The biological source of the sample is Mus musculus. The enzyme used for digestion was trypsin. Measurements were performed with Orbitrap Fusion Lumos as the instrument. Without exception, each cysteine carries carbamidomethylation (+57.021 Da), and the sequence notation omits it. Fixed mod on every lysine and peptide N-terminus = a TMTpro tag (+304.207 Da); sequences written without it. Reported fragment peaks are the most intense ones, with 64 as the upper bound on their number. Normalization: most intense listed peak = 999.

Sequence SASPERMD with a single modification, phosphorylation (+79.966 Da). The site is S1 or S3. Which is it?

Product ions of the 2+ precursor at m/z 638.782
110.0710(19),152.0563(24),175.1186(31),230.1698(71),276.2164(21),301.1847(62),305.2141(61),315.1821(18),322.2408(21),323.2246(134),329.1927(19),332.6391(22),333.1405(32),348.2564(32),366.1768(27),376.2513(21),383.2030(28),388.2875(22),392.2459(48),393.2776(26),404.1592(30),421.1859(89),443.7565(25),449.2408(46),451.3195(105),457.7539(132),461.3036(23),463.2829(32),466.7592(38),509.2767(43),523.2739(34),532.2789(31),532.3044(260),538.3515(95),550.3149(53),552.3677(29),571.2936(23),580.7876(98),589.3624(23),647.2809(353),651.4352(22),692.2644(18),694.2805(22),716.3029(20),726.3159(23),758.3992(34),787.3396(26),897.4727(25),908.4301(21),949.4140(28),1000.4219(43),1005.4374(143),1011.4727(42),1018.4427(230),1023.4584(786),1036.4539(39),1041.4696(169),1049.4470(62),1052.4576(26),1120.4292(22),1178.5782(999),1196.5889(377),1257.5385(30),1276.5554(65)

Fits S3, not S1: b1 at 392.2459 and b2 at 463.2829. Site: S3. Peptide: SAS(ph)PERMD.

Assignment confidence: 0.99
Peaks accounted for:
305.21 → tag ion
392.25 → b1
404.16 → y3-NH3
421.19 → y3
457.75 → b6-H3PO4++
463.28 → b2
523.27 → b7-H3PO4++
532.30 → b3-H3PO4
647.28 → y5
716.30 → y6-H3PO4
758.40 → b5-H3PO4
787.34 → y7-H3PO4
1276.56 → precursor